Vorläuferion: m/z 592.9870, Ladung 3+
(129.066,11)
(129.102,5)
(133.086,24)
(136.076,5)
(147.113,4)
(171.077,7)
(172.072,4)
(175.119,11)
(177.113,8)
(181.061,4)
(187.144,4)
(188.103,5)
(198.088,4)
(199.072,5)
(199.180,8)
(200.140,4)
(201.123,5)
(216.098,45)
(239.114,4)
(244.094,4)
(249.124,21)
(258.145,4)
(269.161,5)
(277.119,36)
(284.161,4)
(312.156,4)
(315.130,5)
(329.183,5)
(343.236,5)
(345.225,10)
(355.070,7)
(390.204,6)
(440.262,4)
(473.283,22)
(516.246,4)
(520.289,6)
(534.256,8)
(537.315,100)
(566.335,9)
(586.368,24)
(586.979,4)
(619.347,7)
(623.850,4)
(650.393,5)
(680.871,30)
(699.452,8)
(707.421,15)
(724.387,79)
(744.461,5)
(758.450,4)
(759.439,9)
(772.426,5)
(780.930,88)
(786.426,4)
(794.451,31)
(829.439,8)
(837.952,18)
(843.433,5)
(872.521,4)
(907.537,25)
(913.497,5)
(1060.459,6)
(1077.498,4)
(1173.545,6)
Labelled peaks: no assignments
Assignment: not identified
Neutral mass: 1775.939 Da

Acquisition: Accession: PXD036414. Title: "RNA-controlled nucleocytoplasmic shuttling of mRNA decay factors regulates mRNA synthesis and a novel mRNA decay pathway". Sample: Saccharomyces cerevisiae. Experimental condition: treatment: anti-FLAG pull-down (bait Xrn1-FLAG); extract: SDS-PAGE in-gel tryptic digest. The proteins underwent trypsin digestion. Acquisition: HCD on Q Exactive.